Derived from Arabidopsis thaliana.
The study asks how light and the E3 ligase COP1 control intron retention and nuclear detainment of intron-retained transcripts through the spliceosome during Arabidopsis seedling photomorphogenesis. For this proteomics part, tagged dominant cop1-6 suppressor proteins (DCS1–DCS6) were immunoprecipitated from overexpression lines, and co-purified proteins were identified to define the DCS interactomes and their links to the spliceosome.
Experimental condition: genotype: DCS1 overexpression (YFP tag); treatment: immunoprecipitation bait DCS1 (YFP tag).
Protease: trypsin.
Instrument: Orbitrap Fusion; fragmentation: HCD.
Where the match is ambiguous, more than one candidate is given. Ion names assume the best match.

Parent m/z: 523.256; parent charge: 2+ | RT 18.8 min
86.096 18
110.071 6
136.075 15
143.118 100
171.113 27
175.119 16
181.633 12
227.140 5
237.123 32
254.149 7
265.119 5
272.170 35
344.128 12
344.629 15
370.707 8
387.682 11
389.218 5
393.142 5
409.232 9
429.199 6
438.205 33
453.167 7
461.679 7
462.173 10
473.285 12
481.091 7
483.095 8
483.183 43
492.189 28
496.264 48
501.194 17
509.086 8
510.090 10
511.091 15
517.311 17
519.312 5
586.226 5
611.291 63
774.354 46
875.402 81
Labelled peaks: y1 at 175.119 | y2 at 272.170 | y3 at 409.232 | y4 at 496.264 | y5 at 611.291 | y7 at 875.402 | y7(2+) at 438.205 | b2 at 171.113 | y7-H2O(2+) at 429.199 | b3-H2O at 254.149 | a2 at 143.118 | internal TY-CO at 237.123 | internal TY at 265.119 | Imm-L/I at 86.096 | Imm-H at 110.071 | Imm-Y at 136.075
Rank 1: GITYDSHPR
Probability correct: 99%
PTMs: none | Chemical formula: C45H68N14O15 | Share of listed intensity explained: 61% | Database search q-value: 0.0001 | Protein: NAD(P)H-quinone oxidoreductase subunit J, chloroplastic (ndhJ, P56754) | Species: Arabidopsis thaliana | Observed mass: 1044.497 Da | Cleavage: one end was not made by the enzyme